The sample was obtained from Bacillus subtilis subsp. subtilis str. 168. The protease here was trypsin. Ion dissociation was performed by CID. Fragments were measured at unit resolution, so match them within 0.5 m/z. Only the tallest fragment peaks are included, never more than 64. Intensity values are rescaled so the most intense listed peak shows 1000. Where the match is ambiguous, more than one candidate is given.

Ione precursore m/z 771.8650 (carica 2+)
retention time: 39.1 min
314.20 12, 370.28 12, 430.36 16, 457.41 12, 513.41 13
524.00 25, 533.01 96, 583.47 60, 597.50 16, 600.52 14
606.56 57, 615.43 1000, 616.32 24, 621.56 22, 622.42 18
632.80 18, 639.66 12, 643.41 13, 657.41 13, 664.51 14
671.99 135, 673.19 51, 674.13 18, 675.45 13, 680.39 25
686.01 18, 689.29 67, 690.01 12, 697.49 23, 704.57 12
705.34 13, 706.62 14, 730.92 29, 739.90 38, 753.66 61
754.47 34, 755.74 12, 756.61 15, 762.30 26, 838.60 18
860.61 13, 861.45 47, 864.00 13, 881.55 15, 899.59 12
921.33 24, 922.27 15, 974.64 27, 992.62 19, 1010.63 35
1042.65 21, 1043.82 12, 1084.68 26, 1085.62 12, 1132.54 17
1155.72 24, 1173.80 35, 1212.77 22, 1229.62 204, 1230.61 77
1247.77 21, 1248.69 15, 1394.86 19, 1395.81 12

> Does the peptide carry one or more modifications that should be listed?
Yes, report oxidation on M13.

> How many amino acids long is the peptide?
14 amino acid residues.

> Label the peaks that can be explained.
* 533.01 = y4
* 615.43 = y11++
* 671.99 = y12++
* 861.45 = y7
* 974.64 = y8
* 1010.63 = b10
* 1155.72 = b11-H2O
* 1173.80 = b11
* 1229.62 = y11

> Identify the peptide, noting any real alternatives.
#1 EALPGTIRGDYGM[Oxidation]F [99%]